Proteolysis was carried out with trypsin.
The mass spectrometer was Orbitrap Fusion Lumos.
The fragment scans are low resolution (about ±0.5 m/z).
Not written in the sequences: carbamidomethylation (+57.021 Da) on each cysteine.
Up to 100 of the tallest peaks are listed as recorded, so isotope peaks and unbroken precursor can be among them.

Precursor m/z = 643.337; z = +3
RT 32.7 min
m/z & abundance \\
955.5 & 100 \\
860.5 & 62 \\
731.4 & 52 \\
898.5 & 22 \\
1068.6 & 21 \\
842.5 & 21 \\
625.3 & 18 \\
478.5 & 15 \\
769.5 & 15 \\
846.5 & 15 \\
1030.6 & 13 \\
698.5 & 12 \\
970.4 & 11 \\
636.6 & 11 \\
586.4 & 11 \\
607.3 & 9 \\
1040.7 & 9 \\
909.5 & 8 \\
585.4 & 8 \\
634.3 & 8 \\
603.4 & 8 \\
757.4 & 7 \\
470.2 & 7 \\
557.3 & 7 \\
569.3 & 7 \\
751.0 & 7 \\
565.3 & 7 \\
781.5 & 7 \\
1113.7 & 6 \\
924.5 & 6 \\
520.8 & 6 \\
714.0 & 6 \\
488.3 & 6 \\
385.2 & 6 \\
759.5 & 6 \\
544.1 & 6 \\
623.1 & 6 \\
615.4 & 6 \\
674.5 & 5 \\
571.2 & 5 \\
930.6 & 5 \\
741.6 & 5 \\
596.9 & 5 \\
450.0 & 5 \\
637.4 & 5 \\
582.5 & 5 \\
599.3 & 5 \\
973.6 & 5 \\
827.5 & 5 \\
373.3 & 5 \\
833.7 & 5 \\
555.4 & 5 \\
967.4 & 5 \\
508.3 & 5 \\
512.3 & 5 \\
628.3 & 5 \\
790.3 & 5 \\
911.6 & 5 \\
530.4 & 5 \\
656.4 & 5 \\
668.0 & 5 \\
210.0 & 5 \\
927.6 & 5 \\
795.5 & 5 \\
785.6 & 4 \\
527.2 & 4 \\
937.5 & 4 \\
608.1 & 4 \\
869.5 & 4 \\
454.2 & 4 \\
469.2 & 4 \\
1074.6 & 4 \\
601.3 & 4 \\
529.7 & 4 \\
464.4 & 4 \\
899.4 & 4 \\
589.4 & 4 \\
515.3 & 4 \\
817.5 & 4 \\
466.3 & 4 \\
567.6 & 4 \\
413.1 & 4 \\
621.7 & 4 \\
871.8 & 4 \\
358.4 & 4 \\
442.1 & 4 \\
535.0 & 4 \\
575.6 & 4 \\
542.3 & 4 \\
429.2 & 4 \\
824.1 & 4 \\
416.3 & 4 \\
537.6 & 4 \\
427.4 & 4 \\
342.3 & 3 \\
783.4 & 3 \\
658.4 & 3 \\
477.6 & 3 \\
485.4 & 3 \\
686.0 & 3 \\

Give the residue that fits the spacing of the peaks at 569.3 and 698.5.
The residue matching the gap of 129.2 is glutamate (E), residue mass 129.0.

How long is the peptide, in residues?
A total of 18 residues.

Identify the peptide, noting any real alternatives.
IGRIEEAEGIEGADDLLK
Match confidence: 99%

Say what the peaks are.
* 373.3 = y3
* 488.3 = y4
* 603.4 = y5
* 674.5 = y6
* 731.4 = y7
* 860.5 = y8
* 973.6 = y9
* 1030.6 = y10
* 569.3 = b5
* 698.5 = b6
* 769.5 = b7
* 898.5 = b8
* 955.5 = b9
* 1068.6 = b10
* 585.4 = y5-H2O
* 586.4 = y5-NH3
* 656.4 = y6-H2O
* 842.5 = y8-H2O
* 478.5 = b9++ or y9-H2O++
* 607.3 = y12-NH3++ or y12-H2O++
* 899.4 = b8 iso1

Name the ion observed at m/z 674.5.
Assignment for m/z 674.5: y6, i.e. the last 6 residues (ADDLLK), charge 1+.